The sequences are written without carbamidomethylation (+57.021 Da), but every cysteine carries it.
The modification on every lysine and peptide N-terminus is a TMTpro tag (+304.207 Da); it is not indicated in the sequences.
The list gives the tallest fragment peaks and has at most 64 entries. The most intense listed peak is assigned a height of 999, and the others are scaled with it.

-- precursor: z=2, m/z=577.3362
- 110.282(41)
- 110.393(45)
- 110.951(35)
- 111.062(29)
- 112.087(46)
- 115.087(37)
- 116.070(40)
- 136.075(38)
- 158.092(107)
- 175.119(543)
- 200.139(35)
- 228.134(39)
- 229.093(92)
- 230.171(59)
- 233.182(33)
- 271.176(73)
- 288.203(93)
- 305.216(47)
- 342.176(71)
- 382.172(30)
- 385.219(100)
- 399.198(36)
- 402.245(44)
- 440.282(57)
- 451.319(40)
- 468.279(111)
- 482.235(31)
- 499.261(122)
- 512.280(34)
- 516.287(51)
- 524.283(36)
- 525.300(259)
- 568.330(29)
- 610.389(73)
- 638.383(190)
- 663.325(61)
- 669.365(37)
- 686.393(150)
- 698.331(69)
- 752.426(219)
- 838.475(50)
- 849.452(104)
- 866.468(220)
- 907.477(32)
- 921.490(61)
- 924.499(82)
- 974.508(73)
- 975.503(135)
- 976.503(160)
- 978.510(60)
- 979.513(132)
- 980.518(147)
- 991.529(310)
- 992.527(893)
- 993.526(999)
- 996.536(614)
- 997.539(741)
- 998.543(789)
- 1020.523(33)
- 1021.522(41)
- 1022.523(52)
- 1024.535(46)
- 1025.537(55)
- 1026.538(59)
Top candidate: YGINNIR
Chance of being right: 99%
Modified residues: only the fixed ones
Error: +0.2 ppm
Share of listed intensity explained: 30%
Bonds covered: 6 of 6
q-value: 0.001
Observed mass: 1152.658 Da
Order taken from the database: none
Fragment matches: {"imm(R-NH3)": 112.087, "imm(Y)": 136.075, "y1-NH3": 158.092, "y1": 175.119, "y2-NH3": 271.176, "y2": 288.203, "intact tag": 305.216, "int INN": 342.176, "y3-NH3": 385.219, "int GINN": 399.198, "y3": 402.245, "a1": 440.282, "b1": 468.279, "y4-NH3": 499.261, "y4": 516.287, "b2": 525.300, "prec-H2O++": 568.330, "a3": 610.389, "b3": 638.383, "y6-NH3": 669.365, "y6": 686.393, "b4": 752.426, "a5": 838.475, "b5": 866.468}

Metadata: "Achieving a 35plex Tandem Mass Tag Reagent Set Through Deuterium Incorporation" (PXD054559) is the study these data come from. Source organism: Homo sapiens. The study extends TMTpro isobaric tagging to a 35-plex set by adding deuterium-containing reporter variants, normalising non-deuterated and deuterated channels as separate sub-plexes joined by a bridge channel. The approach was applied to compare protein expression between human cell lines and to a cysteine chemoproteomics experiment for compounds binding Pin1 cysteine-113. Experimental condition: material: cells. The digest was prepared with trypsin. The peptide ions were fragmented by HCD.